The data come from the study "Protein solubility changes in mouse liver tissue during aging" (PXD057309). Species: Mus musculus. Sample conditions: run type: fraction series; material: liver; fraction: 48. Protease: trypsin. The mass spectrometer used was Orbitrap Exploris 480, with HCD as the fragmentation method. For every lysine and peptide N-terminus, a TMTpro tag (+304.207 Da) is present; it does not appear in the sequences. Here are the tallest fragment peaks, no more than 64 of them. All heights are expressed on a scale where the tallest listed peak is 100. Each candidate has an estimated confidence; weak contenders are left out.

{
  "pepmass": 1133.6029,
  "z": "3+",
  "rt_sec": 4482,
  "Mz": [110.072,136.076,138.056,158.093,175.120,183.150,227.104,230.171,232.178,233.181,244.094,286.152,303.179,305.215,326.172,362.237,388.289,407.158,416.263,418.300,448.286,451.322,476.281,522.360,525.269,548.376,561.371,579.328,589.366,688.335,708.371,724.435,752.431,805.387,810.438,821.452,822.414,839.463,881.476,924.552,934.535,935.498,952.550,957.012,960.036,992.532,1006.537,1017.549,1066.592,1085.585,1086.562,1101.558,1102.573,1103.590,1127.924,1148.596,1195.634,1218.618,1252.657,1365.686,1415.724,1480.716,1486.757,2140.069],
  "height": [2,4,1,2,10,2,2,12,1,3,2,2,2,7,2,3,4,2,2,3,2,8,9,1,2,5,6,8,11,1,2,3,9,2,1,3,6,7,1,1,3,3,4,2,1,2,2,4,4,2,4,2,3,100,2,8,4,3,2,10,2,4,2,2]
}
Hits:
1. GNIYSLNEGYAKDFDPAINEYLQR - 0.90
Mass error: +12.6 ppm; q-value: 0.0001; Observed mass: 3397.787 Da; Order not shown by the fragments: none
Assigned peaks:
y1: 175.120
y2: 303.179
y3: 416.263
y4: 579.328
y5: 708.371
y6: 822.414
y7: 935.498
y8: 1006.537
y9: 1103.590
y10: 1218.618
y11: 1365.686
y12: 1480.716
y13 2+: 957.012
y14 2+: 992.532
y16 2+: 1102.573
b1: 362.237
b2: 476.281
b3: 589.366
b4: 752.431
b5: 839.463
b6: 952.550
b7: 1066.592
b8: 1195.634
b9: 1252.657
b10: 1415.724
b11: 1486.757
b12 2+: 960.036
b13 2+: 1017.549
b15 2+: 1148.596
y1-NH3: 158.093
y2-NH3: 286.152
y6-NH3: 805.387
y9-H2O: 1085.585
y9-NH3: 1086.562
b5-H2O: 821.452
b6-H2O: 934.535
a2: 448.286
a3: 561.371
a4: 724.435
a6: 924.552
precursor-NH3 3+: 1127.924
internal NE: 244.094
internal NEY: 407.158
internal PAINE: 525.269
internal PAINEY: 688.335
internal KDFD: 810.438
Imm-Y: 136.076
tag ion: 305.215